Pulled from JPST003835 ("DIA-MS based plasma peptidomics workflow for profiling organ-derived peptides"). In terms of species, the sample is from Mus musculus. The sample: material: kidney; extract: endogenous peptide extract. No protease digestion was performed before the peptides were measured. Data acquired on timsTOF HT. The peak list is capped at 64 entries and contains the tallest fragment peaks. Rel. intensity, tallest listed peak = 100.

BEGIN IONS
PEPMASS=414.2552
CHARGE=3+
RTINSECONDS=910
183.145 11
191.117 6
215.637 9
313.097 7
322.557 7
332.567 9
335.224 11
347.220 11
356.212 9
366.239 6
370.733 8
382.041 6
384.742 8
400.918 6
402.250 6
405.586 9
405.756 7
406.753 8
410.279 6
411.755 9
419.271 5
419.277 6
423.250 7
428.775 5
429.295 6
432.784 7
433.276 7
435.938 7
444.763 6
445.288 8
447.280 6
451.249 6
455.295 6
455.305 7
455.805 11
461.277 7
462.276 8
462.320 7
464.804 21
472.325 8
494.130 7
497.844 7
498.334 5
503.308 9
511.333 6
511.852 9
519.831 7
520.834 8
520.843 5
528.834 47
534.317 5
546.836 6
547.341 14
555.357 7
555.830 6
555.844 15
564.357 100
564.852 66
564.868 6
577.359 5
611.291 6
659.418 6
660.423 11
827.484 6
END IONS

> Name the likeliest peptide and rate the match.
- [Acetyl]-AAQRLGKRVLS (confidence 99%)

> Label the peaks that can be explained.
455.31: internal RLGK
462.28: b8++
464.80: y8++
519.83: y9-H2O++
528.83: y9++
555.84: y10-NH3++
564.36: y10++
659.42: y6

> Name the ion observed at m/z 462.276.
It is b8++ at m/z 462.276: the first 8 residues (AAQRLGKR), charge 2+.

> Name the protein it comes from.
Protein phosphatase 1 regulatory subunit 14A (Ppp1r14a, Q91VC7), residues 2 to 12.

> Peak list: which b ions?
b8.